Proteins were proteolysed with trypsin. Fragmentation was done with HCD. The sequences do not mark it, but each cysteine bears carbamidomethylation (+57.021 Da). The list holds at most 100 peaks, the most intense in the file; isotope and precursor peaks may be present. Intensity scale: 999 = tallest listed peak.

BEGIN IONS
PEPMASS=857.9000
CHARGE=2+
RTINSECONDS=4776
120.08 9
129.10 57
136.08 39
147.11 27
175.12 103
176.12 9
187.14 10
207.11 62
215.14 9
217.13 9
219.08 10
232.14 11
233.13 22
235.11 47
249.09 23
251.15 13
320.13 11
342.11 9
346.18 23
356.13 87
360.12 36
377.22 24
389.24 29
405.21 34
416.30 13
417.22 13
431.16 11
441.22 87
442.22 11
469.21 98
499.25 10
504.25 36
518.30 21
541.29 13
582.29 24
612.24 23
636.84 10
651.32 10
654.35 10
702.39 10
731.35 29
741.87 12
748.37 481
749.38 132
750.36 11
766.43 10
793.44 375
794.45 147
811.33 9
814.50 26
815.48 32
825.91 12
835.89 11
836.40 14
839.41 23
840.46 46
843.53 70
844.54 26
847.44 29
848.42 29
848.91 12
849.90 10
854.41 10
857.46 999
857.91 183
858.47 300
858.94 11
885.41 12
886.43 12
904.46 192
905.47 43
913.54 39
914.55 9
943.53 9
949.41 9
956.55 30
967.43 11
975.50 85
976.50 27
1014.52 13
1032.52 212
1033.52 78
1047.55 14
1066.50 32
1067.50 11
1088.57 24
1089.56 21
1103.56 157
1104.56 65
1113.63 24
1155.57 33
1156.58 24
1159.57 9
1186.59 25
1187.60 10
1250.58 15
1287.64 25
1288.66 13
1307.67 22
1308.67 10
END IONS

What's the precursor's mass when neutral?
The neutral mass is 1713.785 Da, from (m/z − 1.00728) × 2.

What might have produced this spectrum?
AYETM[Oxidation]AGAGVPFSANGR (probable)

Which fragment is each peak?
120.08 [Imm-F], 136.08 [Imm-Y], 175.12 [y1], 176.12 [y1 isotope], 207.11 [a2], 219.08 [internal-M[Oxidation]A], 232.14 [y2], 235.11 [b2], 249.09 [internal-TM[Oxidation]], 320.13 [internal-TM[Oxidation]A], 346.18 [y3], 417.22 [y4], 504.25 [y5], 612.24 [b5], 651.32 [y6], 731.35 [y7-NH3], 748.37 [y7], 749.38 [y7 isotope], 811.33 [b8], 847.44 [y8], 904.46 [y9], 905.47 [y9 isotope], 949.41 [b10-H2O], 967.43 [b10], 975.50 [y10], 976.50 [y10 isotope], 1014.52 [y11-H2O], 1032.52 [y11], 1033.52 [y11 isotope], 1103.56 [y12], 1104.56 [y12 isotope], 1186.59 [y13-CH4SO], 1187.60 [y13-CH4SO isotope], 1250.58 [y13], 1287.64 [y14-CH4SO]

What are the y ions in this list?
y1, y2, y3, y4, y5, y6, y7, y8, y9, y10, y11, y12 and y13.